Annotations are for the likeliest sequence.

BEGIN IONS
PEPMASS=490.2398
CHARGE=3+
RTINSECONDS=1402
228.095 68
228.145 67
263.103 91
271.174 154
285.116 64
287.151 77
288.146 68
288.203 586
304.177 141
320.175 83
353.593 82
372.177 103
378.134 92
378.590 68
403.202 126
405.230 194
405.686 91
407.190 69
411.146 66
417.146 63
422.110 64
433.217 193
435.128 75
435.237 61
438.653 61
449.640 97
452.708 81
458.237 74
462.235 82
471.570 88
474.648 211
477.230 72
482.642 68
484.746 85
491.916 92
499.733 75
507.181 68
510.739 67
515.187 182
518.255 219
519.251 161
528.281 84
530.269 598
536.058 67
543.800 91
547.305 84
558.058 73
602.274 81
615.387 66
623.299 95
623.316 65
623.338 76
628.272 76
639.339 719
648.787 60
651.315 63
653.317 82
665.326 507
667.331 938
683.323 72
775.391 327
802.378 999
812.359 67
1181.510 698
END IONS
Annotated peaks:
y2 +LR 288.203
y4 +DD 518.255
y5 +F 665.326
y6 +H 802.378
b2 +FR 304.177
b3 +E 433.217
b4 +P 530.269
b5 +H 667.331
b9 1181.510
y2-NH3 271.174
b2-NH3 287.151
a3 405.230
a5 639.339
FD internal 263.103
PHH internal 372.177
HFDD internal 515.187
Sequence: FREPHHFDDLR (near certain, 99%)
PTMs: none
Theoretical neutral mass: 1467.7007 Da
Mass error: -2.2 ppm
Bonds covered: 7 of 10
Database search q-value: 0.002
Taxon: Caulobacter vibrioides
Order not fixed by the main ion series: F1-R2, L10-R11

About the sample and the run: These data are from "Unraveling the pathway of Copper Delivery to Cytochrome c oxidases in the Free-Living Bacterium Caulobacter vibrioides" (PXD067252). The specimen is from Caulobacter vibrioides NA1000. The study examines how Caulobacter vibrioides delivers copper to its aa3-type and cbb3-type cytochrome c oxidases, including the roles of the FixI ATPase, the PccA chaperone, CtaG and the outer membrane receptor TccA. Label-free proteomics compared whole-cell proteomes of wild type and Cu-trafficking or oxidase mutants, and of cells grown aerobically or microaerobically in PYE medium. The sample: strain: NA1000; material: whole cells. The protein sample was treated with trypsin for digestion. The spectra were recorded on timsTOF Pro.